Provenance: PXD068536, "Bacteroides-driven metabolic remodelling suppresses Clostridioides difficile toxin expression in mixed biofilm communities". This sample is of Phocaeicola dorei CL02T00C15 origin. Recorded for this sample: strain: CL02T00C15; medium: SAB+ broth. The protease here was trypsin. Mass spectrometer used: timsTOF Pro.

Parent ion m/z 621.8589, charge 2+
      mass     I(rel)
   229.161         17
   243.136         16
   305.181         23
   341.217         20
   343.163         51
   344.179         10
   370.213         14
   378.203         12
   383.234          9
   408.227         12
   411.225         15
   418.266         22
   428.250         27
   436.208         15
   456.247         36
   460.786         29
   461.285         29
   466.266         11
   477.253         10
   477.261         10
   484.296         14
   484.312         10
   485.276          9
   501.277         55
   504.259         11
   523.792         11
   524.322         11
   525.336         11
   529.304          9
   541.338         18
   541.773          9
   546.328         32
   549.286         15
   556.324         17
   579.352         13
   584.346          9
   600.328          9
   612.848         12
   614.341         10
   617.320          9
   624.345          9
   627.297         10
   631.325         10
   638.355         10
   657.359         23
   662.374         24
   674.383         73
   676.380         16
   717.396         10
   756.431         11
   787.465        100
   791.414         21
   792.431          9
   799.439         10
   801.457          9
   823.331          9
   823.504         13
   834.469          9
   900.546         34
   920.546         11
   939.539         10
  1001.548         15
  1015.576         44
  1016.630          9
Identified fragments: y3+ +SAK at 305.181, y4+ +I at 418.266, y5+ +Q at 546.328, y6+ +Q at 674.383, y7+ +L at 787.465, y8+ +L at 900.546, y9+ +D at 1015.576, b4+ at 343.163, b5+ +L at 456.247, y5-NH3+ at 529.304, y6-NH3+ at 657.359, y10-NH3++ at 556.324, y11-H2O++ at 584.346, a5+ at 428.250, prec-H2O++ at 612.848
Peptide call: GGIDLLQQISAK, 99%
Calculated mass: 1241.6980 Da
Precursor error: +4.3 ppm
Explained intensity: 43%
Backbone bonds with an ion: 7 of 11
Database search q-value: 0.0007
Precursor neutral mass: 1241.703 Da